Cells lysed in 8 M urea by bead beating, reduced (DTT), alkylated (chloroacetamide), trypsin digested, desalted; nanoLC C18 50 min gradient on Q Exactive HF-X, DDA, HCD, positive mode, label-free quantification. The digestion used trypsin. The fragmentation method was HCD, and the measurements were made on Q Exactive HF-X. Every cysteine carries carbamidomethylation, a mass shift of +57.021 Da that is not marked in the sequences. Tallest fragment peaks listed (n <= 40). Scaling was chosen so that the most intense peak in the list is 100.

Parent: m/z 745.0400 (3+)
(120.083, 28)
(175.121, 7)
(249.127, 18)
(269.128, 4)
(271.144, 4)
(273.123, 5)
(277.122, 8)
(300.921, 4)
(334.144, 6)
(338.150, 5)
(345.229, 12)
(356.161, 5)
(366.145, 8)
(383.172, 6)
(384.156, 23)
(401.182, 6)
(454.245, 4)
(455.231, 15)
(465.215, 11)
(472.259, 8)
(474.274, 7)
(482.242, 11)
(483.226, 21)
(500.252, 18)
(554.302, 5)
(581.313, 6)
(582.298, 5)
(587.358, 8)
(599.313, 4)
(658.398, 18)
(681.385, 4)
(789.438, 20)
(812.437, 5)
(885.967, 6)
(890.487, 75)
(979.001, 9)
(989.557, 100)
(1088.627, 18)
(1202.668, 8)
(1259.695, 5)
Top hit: FEGEFFDYLDSQRPEILK
Posterior probability: 90%
Alternatives: none found
Modified residues: none | Theoretical neutral mass: 2232.0739 Da | Bonds covered: 5 of 17 | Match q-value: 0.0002 | Protein: ATP synthase subunit alpha (atpA, A0AAW9K0G7)
Fragment annotation:
- 120.083: imm(F)
- 249.127: a2
- 277.122: b2
- 334.144: b3
- 681.385: y11^2
- 812.437: y13^2
- 885.967: y14^2
- 979.001: y16^2